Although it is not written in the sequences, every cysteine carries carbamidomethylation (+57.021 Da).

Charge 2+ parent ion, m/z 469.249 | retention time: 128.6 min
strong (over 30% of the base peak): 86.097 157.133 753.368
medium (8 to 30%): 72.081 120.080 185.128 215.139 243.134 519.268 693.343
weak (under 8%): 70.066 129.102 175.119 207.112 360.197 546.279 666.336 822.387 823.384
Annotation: 175.119: y1+ | 519.268: y4+ | 666.336: y5+ | 753.368: y6+ | 185.128: b2+ | 157.133: a2+ | 86.097: imm. L/I | 120.080: imm. F
Likeliest peptide: ALSFCIAR
Match confidence: 99%
Calculated monoisotopic mass: 936.4851 Da | Explained intensity: 70% | Bonds covered: 4 of 7 | Source protein: Ribonuclease HII (rnhB, Q88MG6) | Location: 67-74 | Taxon: Pseudomonas putida | Observed mass: 936.483 Da | Order not fixed by the main ion series: A1-L2, C5-A7

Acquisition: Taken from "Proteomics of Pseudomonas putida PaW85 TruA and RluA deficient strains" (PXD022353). Species of origin: Pseudomonas putida KT2440. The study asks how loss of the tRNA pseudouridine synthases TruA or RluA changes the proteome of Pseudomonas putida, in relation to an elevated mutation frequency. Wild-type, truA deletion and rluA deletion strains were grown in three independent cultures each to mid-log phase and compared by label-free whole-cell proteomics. Conditions of this sample: strain: PaW85 (KT2440 isogenic); material: whole cells; genotype: wild type; medium: M9 glucose + casamino acids; time: mid-log phase. Enzyme used for proteolysis: trypsin. Instrument: LTQ Orbitrap XL.